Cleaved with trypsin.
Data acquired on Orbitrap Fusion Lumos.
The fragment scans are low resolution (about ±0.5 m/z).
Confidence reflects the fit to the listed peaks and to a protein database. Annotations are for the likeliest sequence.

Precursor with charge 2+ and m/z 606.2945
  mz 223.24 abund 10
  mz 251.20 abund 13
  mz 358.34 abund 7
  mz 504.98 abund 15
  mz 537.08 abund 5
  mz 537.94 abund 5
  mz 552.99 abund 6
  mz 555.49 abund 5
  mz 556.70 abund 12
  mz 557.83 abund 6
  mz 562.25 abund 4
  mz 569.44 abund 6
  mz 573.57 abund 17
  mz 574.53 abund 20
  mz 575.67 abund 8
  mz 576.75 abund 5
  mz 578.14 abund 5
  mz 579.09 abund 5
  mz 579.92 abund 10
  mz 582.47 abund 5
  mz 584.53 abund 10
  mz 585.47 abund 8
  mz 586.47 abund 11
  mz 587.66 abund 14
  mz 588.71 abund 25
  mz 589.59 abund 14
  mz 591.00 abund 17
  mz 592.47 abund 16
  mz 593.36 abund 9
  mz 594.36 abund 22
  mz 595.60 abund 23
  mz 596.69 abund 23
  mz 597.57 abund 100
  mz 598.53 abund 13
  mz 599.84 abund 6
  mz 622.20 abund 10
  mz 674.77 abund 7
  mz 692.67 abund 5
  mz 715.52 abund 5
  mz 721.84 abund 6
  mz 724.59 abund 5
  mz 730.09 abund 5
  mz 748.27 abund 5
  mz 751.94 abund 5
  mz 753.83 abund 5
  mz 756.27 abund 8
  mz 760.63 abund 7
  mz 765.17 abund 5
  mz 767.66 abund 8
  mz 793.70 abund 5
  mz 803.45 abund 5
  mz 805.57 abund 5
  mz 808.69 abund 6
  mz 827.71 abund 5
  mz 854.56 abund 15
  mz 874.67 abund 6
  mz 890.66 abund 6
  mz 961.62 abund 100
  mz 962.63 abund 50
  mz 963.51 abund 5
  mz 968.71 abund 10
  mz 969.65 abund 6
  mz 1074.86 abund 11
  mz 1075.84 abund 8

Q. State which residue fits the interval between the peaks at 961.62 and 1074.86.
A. Spacing 113.24 -> leucine or isoleucine (L/I), residue mass 113.08.

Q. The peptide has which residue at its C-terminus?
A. K, that is, lysine.

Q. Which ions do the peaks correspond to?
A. 223.24 is a2; 251.20 is b2; 358.34 is y3; 574.53 is y5; 575.67 is y5 isotope; 597.57 is p-H2O++; 760.63 is y6; 854.56 is b7; 874.67 is y7; 961.62 is y8; 962.63 is y8 isotope; 968.71 is b8; 969.65 is b8 isotope; 1074.86 is y9; 1075.84 is y9 isotope

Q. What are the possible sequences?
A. HISNWTDNPK [very strong, 99%]

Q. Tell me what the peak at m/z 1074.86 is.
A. The peak at m/z 1074.86 is assigned to y9, which represents the last 9 residues (ISNWTDNPK), charge 1+.

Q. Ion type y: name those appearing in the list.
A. y3, y5, y6, y7, y8 and y9.

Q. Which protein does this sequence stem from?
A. Lipoxygenase (SELMODRAFT_446635, D8ST62), residues 772 to 781; the same sequence is also encoded elsewhere (other genes: 1).